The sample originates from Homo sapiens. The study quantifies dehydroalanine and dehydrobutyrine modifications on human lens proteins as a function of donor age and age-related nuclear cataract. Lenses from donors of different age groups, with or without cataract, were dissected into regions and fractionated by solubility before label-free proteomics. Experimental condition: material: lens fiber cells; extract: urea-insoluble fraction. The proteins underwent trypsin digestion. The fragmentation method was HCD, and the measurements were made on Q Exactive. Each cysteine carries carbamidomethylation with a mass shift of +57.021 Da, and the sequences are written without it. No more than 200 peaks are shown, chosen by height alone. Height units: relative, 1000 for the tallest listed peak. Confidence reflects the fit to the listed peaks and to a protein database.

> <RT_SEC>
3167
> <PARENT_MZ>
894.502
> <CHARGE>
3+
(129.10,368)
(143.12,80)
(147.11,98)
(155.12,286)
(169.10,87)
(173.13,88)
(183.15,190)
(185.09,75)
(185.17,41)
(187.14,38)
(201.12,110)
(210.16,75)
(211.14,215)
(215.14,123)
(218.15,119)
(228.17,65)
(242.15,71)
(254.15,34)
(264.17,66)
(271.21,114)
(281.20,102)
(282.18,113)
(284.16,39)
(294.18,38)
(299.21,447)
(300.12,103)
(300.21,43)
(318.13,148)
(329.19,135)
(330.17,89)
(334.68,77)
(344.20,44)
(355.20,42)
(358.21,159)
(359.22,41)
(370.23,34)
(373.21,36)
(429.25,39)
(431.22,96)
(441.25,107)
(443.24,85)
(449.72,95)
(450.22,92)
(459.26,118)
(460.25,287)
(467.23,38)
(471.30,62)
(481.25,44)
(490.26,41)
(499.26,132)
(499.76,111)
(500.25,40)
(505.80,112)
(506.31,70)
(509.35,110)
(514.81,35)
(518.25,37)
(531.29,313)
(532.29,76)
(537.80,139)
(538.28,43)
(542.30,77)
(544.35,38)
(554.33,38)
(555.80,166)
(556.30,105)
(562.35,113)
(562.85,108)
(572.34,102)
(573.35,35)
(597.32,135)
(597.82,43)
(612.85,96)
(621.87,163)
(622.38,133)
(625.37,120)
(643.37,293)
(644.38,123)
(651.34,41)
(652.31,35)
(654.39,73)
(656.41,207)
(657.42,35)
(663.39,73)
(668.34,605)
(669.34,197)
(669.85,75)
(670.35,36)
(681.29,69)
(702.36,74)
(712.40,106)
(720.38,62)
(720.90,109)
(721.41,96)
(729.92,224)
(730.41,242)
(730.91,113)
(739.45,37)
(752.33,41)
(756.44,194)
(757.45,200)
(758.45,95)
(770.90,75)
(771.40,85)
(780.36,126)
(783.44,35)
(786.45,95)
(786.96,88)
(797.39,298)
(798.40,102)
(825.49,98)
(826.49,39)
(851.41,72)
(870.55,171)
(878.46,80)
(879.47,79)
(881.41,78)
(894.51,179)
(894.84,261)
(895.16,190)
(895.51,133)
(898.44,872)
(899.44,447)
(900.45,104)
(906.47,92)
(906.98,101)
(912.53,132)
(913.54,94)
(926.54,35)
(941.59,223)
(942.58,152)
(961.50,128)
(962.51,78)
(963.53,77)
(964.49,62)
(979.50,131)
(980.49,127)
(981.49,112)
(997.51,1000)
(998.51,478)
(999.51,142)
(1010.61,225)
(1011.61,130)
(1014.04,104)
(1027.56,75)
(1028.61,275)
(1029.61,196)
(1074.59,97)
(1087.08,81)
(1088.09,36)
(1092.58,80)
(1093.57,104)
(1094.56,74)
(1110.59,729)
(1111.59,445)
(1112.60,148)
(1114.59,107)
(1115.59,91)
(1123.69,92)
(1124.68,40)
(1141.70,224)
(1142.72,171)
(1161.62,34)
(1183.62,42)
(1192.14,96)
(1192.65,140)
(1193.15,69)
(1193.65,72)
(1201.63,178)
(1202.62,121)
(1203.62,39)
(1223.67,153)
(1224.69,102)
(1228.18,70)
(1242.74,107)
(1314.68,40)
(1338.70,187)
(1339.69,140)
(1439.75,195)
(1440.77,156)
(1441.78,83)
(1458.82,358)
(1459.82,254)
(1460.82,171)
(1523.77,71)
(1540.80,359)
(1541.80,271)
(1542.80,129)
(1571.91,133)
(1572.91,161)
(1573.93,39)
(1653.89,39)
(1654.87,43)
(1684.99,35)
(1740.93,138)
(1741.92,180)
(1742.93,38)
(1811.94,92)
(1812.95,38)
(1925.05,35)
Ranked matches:
* KVAPLFTLASITTDIIVTEHANQAK: secure
Modifications: none
Elemental formula: C121H201N31O37
Calculated monoisotopic mass: 2680.4800 Da
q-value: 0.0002
Organism: Homo sapiens
Measured neutral mass: 2680.484 Da
Residues the ladder does not order: K1-V2, P4-L5, N22-Q23
Annotation:
y1-H2O: 129.10
y1: 147.11
int AP: 169.10
int TL-CO: 187.14
y2-NH3: 201.12
b2-H2O: 210.16
b2-NH3: 211.14
int TL: 215.14
y2: 218.15
b2: 228.17
a3: 271.21
b3-H2O: 281.20
b3-NH3: 282.18
b3: 299.21
int TTD-H2O: 300.12
b3 iso1: 300.21
int TTD: 318.13
int TDI: 330.17
y6++: 334.68
int PLF: 358.21
int PLF iso1: 359.22
b7-H2O++: 370.23
int TLAS: 373.21
int APLF: 429.25
int ITTD: 431.22
y8++: 449.72
y8++ iso1: 450.22
int PLFT: 459.26
y4: 460.25
int VTEH: 467.23
b9++: 471.30
y9-H2O++: 490.26
y9++: 499.26
y9++ iso1: 499.76
b10-H2O++: 505.80
b10-H2O++ iso1: 506.31
b5: 509.35
b10++: 514.81
y5: 531.29
y5 iso1: 532.29
y10++: 555.80
y10++ iso1: 556.30
b11-H2O++: 562.35
b11-H2O++ iso1: 562.85
int PLFTL: 572.34
int PLFTL iso1: 573.35
b12++: 621.87
b12++ iso1: 622.38
b6: 656.41
b6 iso1: 657.42
b13-H2O++: 663.39
y6: 668.34
y6 iso1: 669.34
y12++: 669.85
y6 iso2: 670.35
y13++: 720.38
b14-H2O++: 720.90
b14-NH3++: 721.41
b14++: 729.92
b14++ iso1: 730.41
b14++ iso2: 730.91
b7-H2O: 739.45
b7: 757.45
b7 iso1: 758.45
y14++: 770.90
y14++ iso1: 771.40
y7-NH3: 780.36
b15++: 786.45
y7: 797.39
y7 iso1: 798.40
b8: 870.55
y8-NH3: 881.41
y8: 898.44
y8 iso1: 899.44
y17++: 906.47
b9: 941.59
b9 iso1: 942.58
y9-H2O: 979.50
y9-H2O iso1: 980.49
y9-H2O iso2: 981.49
y9: 997.51
y9 iso1: 998.51
y9 iso2: 999.51
b10-H2O: 1010.61
b10-H2O iso1: 1011.61
b10: 1028.61
b10 iso1: 1029.61
y20++: 1087.08
y10-H2O: 1092.58
y10-NH3: 1093.57
y10-NH3 iso1: 1094.56
y10: 1110.59
y10 iso1: 1111.59
y10 iso2: 1112.60
b11-H2O: 1123.69
b11-H2O iso1: 1124.68
b11: 1141.70
y22-NH3++: 1183.62
y22++: 1192.14
y22++ iso1: 1192.65
y22++ iso2: 1193.15
y22++ iso3: 1193.65
y11: 1223.67
b12: 1242.74
y12: 1338.70
y12 iso1: 1339.69
y13: 1439.75
b14: 1458.82
b14 iso1: 1459.82
b14 iso2: 1460.82
y14-NH3: 1523.77
y14: 1540.80
y14 iso1: 1541.80
y14 iso2: 1542.80
b15: 1571.91
b15 iso1: 1572.91
b15 iso2: 1573.93
y15: 1653.89
b16: 1684.99
y16: 1740.93
y17: 1811.94
y17 iso1: 1812.95
y18: 1925.05